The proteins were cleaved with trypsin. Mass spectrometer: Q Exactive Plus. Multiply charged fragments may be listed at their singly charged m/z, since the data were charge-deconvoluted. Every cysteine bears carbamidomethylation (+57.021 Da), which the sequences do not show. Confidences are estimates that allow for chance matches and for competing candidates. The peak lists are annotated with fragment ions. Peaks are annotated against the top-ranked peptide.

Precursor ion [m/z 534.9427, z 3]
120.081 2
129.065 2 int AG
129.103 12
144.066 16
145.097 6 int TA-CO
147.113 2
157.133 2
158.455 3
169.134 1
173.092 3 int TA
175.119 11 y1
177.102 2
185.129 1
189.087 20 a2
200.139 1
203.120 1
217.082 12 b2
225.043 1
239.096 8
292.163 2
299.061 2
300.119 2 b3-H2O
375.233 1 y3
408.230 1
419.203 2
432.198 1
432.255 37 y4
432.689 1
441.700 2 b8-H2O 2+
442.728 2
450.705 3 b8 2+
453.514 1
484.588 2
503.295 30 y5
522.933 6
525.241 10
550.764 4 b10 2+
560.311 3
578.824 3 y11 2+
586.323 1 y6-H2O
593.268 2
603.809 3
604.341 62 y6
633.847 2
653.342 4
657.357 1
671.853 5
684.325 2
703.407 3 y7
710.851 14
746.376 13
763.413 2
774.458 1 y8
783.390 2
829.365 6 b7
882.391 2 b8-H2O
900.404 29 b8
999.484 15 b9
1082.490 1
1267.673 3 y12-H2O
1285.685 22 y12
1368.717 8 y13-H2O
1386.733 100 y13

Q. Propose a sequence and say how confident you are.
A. {"DTTERPEAVTAGTVR": "99%"}

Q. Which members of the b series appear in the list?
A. b2, b7, b8, b9 and b10.